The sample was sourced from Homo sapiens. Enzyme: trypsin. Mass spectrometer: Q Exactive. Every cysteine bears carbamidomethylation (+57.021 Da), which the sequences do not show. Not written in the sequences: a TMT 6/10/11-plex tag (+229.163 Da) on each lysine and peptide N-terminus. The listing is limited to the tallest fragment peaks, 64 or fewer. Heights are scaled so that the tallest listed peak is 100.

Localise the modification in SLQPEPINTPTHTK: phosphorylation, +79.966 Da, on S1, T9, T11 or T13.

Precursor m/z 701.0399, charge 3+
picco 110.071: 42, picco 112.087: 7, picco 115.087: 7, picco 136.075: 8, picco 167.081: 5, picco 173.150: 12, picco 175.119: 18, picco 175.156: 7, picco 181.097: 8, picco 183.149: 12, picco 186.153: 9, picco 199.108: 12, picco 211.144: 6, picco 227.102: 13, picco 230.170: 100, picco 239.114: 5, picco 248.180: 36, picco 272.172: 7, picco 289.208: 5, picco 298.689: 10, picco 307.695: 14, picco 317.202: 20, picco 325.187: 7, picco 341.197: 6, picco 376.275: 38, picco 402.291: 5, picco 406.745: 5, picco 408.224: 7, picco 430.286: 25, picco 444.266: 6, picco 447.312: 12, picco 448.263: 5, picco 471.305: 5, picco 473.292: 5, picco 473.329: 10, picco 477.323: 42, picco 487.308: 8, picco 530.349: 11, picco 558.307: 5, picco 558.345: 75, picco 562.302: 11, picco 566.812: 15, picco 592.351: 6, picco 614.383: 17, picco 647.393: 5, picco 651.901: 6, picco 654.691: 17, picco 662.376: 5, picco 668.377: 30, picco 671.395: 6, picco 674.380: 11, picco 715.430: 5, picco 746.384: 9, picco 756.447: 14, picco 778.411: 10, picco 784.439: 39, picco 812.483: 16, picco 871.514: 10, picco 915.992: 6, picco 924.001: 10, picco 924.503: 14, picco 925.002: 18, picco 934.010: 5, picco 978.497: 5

Take y5++ at 406.745, y4 at 715.430 and y5 at 812.483: this evidence fits T9 and not T11. Modification at T9 explains y2 at 477.323, y3 at 614.383 and y5 at 812.483; modification at T13 does not. The fragment evidence, b2 at 430.286, b3 at 558.345 and b5 at 784.439, agrees with T9 but not with S1. The site is T9: SLQPEPINT(ph)PTHTK.

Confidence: 99%
Assignments:
ion	m/z
y1	376.275
y2	477.323
y3	614.383
y3++	307.695
y4	715.430
y5	812.483
y5++	406.745
b1	317.202
b2	430.286
b3	558.345
b5	784.439
y3-H2O++	298.689
y6-H3PO4++	448.263
a1	289.208
a2	402.291
a3	530.349
a5	756.447
precursor-H3PO4+++	668.377
int PT-H2O	181.097
int PI-CO	183.149
int PT	199.108
int PI	211.144
int PE	227.102
int TH	239.114
int PIN	325.187
imm(H)	110.071
whole tag	230.170